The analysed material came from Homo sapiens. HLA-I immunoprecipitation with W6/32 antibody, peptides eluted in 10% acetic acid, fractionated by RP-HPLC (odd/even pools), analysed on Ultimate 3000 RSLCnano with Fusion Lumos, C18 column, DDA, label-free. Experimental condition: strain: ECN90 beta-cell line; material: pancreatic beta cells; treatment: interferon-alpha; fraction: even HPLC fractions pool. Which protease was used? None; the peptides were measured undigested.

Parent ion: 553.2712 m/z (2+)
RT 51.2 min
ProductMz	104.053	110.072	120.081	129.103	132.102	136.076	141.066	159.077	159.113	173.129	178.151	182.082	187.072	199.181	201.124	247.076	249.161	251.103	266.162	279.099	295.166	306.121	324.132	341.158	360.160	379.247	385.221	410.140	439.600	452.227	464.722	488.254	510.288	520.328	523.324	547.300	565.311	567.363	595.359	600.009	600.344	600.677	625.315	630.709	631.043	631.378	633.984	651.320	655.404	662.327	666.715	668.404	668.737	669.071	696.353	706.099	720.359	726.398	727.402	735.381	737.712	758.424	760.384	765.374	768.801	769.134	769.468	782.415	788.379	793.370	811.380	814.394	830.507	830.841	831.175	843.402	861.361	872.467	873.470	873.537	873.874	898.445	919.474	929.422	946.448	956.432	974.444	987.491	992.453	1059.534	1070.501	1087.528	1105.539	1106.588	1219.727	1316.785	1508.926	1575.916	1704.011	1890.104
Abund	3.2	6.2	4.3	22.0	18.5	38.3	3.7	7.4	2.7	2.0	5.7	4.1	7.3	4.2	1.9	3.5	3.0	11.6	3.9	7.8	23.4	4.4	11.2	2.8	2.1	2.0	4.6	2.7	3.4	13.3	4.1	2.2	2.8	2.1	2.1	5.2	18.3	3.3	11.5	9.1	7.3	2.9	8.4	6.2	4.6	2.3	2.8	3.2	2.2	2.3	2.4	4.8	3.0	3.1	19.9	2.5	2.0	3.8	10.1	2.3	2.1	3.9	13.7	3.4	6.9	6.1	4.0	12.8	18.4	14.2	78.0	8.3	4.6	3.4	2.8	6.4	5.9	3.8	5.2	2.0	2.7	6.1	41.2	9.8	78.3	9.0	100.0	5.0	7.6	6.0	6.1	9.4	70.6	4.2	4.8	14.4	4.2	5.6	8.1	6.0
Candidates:
#1 GEHKIMDYI	99%
PTMs: none | Theoretical neutral mass: 1104.5274 Da | Mass error: +0.4 ppm | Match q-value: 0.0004 | Protein match: 5'-3' exoribonuclease 2 (XRN2, Q9H0D6) | Neutral mass: 1104.528 Da | Residues the ladder does not order: G1-E2
Explained peaks: Imm-M at 104.053, Imm-H at 110.072, y1+ at 132.102, Imm-Y at 136.076, a2+ at 159.077, b2+ at 187.072, MD internal at 247.076, DY-CO internal at 251.103, HK internal at 266.162, DY internal at 279.099, y2+ at 295.166, b3-H2O+ at 306.121, b3+ at 324.132, IMD internal at 360.160, HKI internal at 379.247, MDY internal at 410.140, b4+ at 452.227, KIMD internal at 488.254, HKIM internal at 510.288, b5-H2O+ at 547.300, b5+ at 565.311, b6+ at 696.353, y6+ at 782.415, b7-H2O+ at 793.370, b7+ at 811.380, y7+ at 919.474, a8+ at 946.448, b8-H2O+ at 956.432, b8+ at 974.444, precursor+ at 1105.539